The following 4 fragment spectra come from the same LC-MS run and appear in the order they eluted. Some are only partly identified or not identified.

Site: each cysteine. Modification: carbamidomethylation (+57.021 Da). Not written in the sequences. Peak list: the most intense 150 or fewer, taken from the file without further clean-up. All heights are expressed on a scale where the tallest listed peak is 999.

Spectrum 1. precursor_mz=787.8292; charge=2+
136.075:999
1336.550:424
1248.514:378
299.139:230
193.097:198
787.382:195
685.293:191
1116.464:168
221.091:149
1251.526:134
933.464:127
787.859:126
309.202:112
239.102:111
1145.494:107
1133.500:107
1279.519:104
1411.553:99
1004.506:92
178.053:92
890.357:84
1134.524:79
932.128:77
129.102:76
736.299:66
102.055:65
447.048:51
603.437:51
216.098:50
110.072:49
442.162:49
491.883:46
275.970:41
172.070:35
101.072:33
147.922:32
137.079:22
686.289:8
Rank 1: YYDSRPGGYGYGYG
Confidence in the match: secure
Mods: none; Calculated mass: 1573.6474 Da
Fragment ions:
- 239.102: y2
- 736.299: y7
- 890.357: y9
- 1133.500: y11
- 1248.514: y12
- 442.162: b3
- 685.293: b5
- 1116.464: b10
- 1279.519: b11
- 1336.550: b12
- 221.091: y2-H2O
- 299.139: a2
- 136.075: Y immonium
- 137.079: Y immonium isotope

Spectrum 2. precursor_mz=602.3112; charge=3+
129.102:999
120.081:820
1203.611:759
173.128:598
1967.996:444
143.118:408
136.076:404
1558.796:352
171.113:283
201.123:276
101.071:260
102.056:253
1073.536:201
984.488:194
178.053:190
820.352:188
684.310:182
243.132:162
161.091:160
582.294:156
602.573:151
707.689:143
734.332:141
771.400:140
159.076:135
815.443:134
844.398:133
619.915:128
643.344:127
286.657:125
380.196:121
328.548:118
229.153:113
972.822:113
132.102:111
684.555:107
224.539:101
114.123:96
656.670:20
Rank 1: none found

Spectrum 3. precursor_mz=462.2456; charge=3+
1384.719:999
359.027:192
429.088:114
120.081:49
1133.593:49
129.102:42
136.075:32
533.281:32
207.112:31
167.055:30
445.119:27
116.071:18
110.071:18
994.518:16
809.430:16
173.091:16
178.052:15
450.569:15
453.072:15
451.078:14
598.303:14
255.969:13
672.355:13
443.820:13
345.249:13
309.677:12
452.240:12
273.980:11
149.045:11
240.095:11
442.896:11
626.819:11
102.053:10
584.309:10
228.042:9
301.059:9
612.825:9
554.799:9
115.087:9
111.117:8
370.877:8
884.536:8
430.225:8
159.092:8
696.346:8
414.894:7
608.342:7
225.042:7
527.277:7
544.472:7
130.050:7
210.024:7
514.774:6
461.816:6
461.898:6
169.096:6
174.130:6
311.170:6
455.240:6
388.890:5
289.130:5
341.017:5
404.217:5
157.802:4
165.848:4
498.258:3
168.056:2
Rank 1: SFRARAYGFRGP
Confidence in the match: probable
Mods: none; Calculated mass: 1383.7160 Da
Fragment ions:
- 116.071: y1
- 173.091: y2
- 533.281: y5
- 696.346: y6
- 994.518: y9
- 309.677: b5²⁺
- 455.240: b8²⁺
- 1133.593: y10-NH3
- 672.355: b6-NH3
- 598.303: b10-NH3²⁺
- 626.819: b11-NH3²⁺
- 207.112: a2
- 1384.719: parent
- 120.081: F immonium
- 136.075: Y immonium

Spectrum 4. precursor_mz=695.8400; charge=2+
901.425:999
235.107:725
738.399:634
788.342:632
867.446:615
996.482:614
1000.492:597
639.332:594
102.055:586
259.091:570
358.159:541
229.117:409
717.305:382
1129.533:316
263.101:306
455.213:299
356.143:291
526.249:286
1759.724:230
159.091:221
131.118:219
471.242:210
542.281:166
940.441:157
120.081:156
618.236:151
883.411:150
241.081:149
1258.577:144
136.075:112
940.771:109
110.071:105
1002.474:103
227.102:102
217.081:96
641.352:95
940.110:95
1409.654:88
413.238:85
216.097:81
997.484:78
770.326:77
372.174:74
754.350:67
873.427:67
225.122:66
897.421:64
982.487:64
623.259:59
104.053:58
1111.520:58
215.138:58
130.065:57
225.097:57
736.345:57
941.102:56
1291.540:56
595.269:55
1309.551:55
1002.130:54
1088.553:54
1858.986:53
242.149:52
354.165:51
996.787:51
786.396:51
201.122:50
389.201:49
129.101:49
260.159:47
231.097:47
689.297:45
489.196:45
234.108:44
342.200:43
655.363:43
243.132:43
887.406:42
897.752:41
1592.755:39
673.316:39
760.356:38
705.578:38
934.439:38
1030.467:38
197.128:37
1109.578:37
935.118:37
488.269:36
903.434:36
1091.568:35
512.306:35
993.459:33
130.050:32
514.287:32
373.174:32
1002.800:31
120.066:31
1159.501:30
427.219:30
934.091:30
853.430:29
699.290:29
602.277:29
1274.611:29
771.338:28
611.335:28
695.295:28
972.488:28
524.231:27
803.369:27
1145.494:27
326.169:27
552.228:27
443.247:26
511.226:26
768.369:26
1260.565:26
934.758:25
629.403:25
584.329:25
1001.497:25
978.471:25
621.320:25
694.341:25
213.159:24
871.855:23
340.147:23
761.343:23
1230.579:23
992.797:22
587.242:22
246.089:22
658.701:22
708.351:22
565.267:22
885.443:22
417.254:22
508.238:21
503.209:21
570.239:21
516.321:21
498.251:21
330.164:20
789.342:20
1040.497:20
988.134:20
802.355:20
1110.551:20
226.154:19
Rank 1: none found

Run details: Organisms in this study: Homo sapiens and Mus musculus. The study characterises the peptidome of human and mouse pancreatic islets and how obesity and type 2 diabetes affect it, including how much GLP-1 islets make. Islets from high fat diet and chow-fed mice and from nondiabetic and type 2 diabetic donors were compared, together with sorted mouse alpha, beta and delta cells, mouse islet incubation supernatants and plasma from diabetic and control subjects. These are peptides measured without any protease digest. MS used: Q Exactive.